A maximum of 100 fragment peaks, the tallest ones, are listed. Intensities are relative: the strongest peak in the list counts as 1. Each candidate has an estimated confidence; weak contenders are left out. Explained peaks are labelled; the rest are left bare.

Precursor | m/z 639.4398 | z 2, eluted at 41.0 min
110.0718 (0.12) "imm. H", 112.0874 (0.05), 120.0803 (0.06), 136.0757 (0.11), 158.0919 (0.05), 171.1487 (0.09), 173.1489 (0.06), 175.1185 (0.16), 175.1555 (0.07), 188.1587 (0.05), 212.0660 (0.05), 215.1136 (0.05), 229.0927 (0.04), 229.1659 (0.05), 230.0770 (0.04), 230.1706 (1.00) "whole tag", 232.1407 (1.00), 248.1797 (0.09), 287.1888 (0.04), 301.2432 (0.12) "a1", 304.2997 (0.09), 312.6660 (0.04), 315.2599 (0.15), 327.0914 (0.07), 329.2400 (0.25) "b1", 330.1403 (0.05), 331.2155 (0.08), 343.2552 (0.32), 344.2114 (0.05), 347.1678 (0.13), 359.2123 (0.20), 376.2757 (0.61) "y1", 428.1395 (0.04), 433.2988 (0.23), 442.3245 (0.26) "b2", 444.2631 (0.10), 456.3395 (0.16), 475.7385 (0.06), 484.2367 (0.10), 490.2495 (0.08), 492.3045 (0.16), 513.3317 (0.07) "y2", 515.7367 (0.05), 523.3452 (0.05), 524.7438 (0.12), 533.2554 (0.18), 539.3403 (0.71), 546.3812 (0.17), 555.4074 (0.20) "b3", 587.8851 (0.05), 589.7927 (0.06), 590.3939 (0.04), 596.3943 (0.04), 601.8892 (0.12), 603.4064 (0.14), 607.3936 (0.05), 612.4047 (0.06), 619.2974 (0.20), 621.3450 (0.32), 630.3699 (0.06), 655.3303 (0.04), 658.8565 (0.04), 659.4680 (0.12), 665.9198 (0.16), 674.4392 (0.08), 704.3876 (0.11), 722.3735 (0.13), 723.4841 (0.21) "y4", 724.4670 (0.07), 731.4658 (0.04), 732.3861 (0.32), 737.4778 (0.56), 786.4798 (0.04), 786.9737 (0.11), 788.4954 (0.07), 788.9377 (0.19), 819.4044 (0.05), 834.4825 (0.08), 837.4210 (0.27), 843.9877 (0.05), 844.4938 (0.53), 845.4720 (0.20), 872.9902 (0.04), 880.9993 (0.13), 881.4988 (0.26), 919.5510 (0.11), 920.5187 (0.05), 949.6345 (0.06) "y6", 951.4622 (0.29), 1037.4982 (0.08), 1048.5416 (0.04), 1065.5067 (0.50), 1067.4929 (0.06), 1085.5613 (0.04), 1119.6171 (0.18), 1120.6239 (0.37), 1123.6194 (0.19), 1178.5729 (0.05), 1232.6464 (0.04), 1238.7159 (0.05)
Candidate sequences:
- [+229.1629]-VLLPLHK[+229.1629] | 0.90
Formula: C56[13C]8H110N12[15N]2O12 | Monoisotopic mass: 1276.8637 Da | Bonds covered: 5 of 6
Likely also present: [+229.1629]-VYETDNNIVVYK[+229.1629] (3+), giving b2 at 492.3045 | y2 at 539.3403 | b3 at 621.3450 | y4 at 737.4778 | b5 at 837.4210 | b6 at 951.4622 | b7 at 1065.5067

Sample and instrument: Source organism: Rattus norvegicus. Conditions of this sample: material: adenohypophysis; multiplexed conditions: negative control and GnRH (gonadorelin) treated. Digestion: trypsin. Instrument: Q Exactive HF, HCD.